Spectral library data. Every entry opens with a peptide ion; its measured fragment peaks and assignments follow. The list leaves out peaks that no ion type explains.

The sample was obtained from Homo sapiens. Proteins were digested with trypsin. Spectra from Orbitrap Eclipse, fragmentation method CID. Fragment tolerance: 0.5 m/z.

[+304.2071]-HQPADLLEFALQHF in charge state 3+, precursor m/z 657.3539
285.65  14 "b2 2+"
303.15  10 "y2"
414.15  10 "y3-NH3"
427.29  71 "b5 2+"
442.26  21 "b1"
483.85  84 "b6 2+"
540.42  68 "b7 2+"
544.29  26 "y4"
570.35  43 "b2"
602.54  98 "b13 3+"
604.98  100 "b8 2+"
615.29  22 "y5"
639.33  10 "a3"
678.57  42 "b9 2+"
701.05  36 "y12 2+"
714.01  77 "b10 2+"
762.36  36 "y6"
763.40  16 "y6 isotope"
770.62  20 "b11 2+"
834.66  29 "b12 2+"
891.40  49 "y7"
892.40  20 "y7 isotope"
1004.51  21 "y8"
1005.50  13 "y8 isotope"
1117.58  8 "y9"
1232.61  8 "y10"
Est. probability: 99%

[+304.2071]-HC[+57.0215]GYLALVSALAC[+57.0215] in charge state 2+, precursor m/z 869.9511
503.80  8 "b6 2+"
521.26  5 "y5"
560.38  20 "b7 2+"
609.92  27 "b8 2+"
644.44  19 "b9-H2O 2+"
653.40  11 "b9 2+"
679.96  100 "b10-H2O 2+"
688.95  14 "b10 2+"
733.48  3 "y7"
745.49  53 "b11 2+"
781.03  50 "b12 2+"
935.45  4 "b5"
1006.52  5 "b6"
1218.66  19 "b8"
1219.68  5 "b8 isotope"
1305.64  3 "b9"
1376.75  4 "b10"
Est. probability: 99%

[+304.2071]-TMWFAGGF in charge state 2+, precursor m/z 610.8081
280.16  23 "y3"
351.18  23 "y4"
498.25  35 "y5"
537.35  22 "b2"
601.67  54 "p-H2O 2+"
684.34  13 "y6"
723.40  48 "b3"
870.46  59 "b4"
871.49  12 "b4 isotope"
941.50  100 "b5"
942.55  21 "b5 isotope"
998.55  38 "b6"
1055.52  25 "b7"
Est. probability: 99%

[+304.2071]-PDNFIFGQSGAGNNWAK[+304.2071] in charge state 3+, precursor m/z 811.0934
451.31  37 "y1"
519.83  9 "b6 2+"
522.38  64 "y2"
523.37  11 "y2 isotope"
605.01  11 "y9 2+"
647.01  6 "b9-H2O 2+"
655.97  21 "b9 2+"
675.53  12 "b10-H2O 2+"
697.46  15 "y11 2+"
708.55  24 "y3"
709.45  10 "y3 isotope"
719.92  20 "b11 2+"
771.00  10 "y12 2+"
778.44  7 "b4"
822.49  7 "y4"
853.69  11 "b14-H2O 2+"
862.59  23 "b14 2+"
891.50  27 "b5"
892.53  14 "b5 isotope"
955.71  100 "b15 2+"
991.22  26 "b16 2+"
993.52  14 "y6"
1038.54  21 "b6"
1039.56  11 "b6 isotope"
1121.59  7 "y8"
1223.60  11 "b8"
1310.70  6 "b9"
Est. probability: 99%

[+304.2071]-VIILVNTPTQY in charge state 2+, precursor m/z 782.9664
404.30  4 "b1"
490.22  4 "y4-H2O"
508.20  46 "y4"
509.22  8 "y4 isotope"
517.37  5 "b2"
609.27  12 "y5"
610.26  4 "y5 isotope"
630.40  12 "b3"
705.28  8 "y6-H2O"
723.26  28 "y6"
724.27  6 "y6 isotope"
743.52  15 "b4"
744.51  4 "b4 isotope"
774.04  22 "p-H2O 2+"
822.36  9 "y7"
842.57  49 "b5"
843.55  11 "b5 isotope"
935.40  8 "y8"
956.59  16 "b6"
957.55  6 "b6 isotope"
1048.51  4 "y9"
1057.62  100 "b7"
1058.61  26 "b7 isotope"
1161.63  5 "y10"
1255.71  4 "b9"
Est. probability: 99%

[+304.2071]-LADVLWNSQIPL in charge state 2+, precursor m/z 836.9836
666.50  18 "b9 2+"
703.43  5 "b4"
816.50  7 "b5"
1002.56  11 "b6"
1116.62  3 "b7"
1331.80  7 "b9"
1332.76  3 "b9 isotope"
1444.81  100 "b10"
1445.79  39 "b10 isotope"
Est. probability: 99%